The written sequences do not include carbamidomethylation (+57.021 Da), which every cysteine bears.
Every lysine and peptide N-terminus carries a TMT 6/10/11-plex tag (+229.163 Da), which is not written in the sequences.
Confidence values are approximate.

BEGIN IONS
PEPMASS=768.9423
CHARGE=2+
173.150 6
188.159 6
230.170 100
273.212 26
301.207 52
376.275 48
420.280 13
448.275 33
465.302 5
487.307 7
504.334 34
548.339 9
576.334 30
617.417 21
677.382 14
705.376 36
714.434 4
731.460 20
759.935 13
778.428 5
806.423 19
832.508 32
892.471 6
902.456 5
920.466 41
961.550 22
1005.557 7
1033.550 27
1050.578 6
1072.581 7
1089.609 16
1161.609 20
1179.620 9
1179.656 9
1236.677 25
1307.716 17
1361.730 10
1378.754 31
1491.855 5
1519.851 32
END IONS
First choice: AFQETNLQK [99%]
Mods: only the fixed ones
Precursor error: -0.8 ppm
Explained intensity: 84%
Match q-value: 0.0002
Neutral mass: 1535.870 Da
Peak annotations: 376.275 (y(1)); 504.334 (y(2)); 617.417 (y(3)); 731.460 (y(4)); 832.508 (y(5)); 961.550 (y(6)); 1089.609 (y(7)); 1236.677 (y(8)); 301.207 (b(1)); 448.275 (b(2)); 576.334 (b(3)); 705.376 (b(4)); 806.423 (b(5)); 920.466 (b(6)); 1033.550 (b(7)); 1161.609 (b(8)); 487.307 (y(2)-NH3); 714.434 (y(4)-NH3); 1072.581 (y(7)-NH3); 902.456 (b(6)-H2O); 273.212 (a(1)); 420.280 (a(2)); 548.339 (a(3)); 677.382 (a(4)); 778.428 (a(5)); 892.471 (a(6)); 1005.557 (a(7)); 759.935 (precursor-H2O++); 230.170 (whole tag)

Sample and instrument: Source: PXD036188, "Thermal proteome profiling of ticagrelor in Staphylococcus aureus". Organism: Staphylococcus aureus. The protease here was trypsin. The peptides were measured on Q Exactive.